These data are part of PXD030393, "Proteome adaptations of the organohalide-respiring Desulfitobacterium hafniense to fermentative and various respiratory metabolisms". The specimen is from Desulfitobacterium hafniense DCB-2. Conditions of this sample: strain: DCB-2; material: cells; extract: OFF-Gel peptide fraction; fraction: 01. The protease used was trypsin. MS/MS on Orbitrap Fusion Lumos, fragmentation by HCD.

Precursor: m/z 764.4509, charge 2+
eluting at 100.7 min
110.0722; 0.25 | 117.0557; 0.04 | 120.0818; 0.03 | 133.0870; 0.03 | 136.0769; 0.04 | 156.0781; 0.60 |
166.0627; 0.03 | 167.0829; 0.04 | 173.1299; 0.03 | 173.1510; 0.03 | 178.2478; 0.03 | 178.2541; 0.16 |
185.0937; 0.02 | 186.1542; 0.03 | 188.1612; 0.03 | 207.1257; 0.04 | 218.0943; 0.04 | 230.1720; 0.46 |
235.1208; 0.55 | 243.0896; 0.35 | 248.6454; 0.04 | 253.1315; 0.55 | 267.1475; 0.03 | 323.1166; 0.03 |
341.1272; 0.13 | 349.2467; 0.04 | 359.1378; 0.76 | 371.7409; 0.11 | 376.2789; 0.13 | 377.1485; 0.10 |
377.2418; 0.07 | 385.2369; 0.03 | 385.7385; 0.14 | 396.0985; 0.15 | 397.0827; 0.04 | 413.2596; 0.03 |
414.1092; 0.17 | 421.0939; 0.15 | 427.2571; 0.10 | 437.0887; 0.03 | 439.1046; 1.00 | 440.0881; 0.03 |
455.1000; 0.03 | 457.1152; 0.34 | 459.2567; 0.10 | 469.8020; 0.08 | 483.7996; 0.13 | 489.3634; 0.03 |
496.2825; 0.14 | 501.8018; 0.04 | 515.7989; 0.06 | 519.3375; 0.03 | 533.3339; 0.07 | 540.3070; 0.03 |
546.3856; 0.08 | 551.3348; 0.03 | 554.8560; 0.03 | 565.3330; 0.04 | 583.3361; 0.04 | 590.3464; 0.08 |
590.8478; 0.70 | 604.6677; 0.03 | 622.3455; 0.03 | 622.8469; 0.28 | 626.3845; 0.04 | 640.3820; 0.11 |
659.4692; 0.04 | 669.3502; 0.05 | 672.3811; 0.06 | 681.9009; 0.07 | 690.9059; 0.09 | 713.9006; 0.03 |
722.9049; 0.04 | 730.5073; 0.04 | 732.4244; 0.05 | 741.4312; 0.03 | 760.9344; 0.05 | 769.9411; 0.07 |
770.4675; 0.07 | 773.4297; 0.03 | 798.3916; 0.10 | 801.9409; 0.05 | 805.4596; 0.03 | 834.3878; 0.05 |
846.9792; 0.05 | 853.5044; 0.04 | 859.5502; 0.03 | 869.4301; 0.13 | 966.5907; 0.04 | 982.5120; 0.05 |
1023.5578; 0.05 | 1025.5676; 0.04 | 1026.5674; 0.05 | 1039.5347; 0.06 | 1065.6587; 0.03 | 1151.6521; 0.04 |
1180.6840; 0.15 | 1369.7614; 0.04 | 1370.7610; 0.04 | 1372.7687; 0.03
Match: [TMT6plex]-FYEEALGLK[TMT6plex]
How sure: 0.90
Modifications: a TMT 6/10/11-plex tag on the N-terminus and a TMT 6/10/11-plex tag on K9 | Formula: C67[13C]8H116N12[15N]2O19 | Theoretical neutral mass: 1526.8750 Da | Error: +8.0 ppm | Protein: Glyoxalase/bleomycin resistance protein/dioxygenase (Dhaf_4885, B8G0E3) | Measured neutral mass: 1526.887 Da | Residues the ladder does not order: none
Labelled peaks: 376.2789 [y1] | 489.3634 [y2] | 546.3856 [y3] | 659.4692 [y4] | 730.5073 [y5] | 859.5502 [y6] | 1151.6521 [y8] | 377.2418 [b1] | 540.3070 [b2] | 669.3502 [b3] | 798.3916 [b4] | 869.4301 [b5] | 982.5120 [b6] | 1039.5347 [b7] | 349.2467 [a1] | 120.0818 [imm F] | 136.0769 [imm Y] | 230.1720 [whole tag]